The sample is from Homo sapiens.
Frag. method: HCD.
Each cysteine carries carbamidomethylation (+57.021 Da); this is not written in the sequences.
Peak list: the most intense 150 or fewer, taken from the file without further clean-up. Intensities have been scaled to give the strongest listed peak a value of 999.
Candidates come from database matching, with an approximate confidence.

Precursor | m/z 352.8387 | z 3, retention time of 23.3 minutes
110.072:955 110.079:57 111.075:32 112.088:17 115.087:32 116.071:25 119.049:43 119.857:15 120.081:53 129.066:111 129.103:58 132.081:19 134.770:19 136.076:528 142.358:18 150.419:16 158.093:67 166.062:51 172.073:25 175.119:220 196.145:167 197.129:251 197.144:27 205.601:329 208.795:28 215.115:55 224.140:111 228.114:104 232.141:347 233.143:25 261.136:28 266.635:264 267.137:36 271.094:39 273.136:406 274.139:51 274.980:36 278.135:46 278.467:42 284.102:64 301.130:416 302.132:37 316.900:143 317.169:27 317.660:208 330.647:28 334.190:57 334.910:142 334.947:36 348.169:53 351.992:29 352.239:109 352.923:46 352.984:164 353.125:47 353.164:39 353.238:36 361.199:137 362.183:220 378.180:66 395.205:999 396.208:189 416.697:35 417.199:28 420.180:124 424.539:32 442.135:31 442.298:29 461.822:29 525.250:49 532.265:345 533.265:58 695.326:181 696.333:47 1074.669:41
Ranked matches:
1) [Gln->pyro-Glu]-QIHYHYGR 99%
Modifications: cyclisation to pyroglutamate on the N-terminus; Elemental formula: C49H65N15O12; Calculated monoisotopic mass: 1055.4937 Da; Bond coverage: 6 of 7; Species: Homo sapiens
Fragment matches: y1 175.119 | y2 232.141 | y3 395.205 | y4 532.265 | y4++ 266.635 | y5 695.326 | y5++ 348.169 | y6++ 416.697 | y6+++ 278.135 | b3 362.183 | b4 525.250 | y1-NH3 158.093 | y2-NH3 215.115 | y3-NH3 378.180 | a2 197.129 | a3 334.190 | int(HY-CO) 273.136 | int(HY) 301.130 | H immonium 110.072 | R-NH3 immonium 112.088 | Y immonium 136.076 | H immonium isotope 111.075 | y2 isotope 233.143 | y4++ isotope 267.137 | int(HY-CO) isotope 274.139 | y6+++ isotope 278.467 | int(HY) isotope 302.132 | y3 isotope 396.208 | y6++ isotope 417.199 | y4 isotope 533.265 | y5 isotope 696.333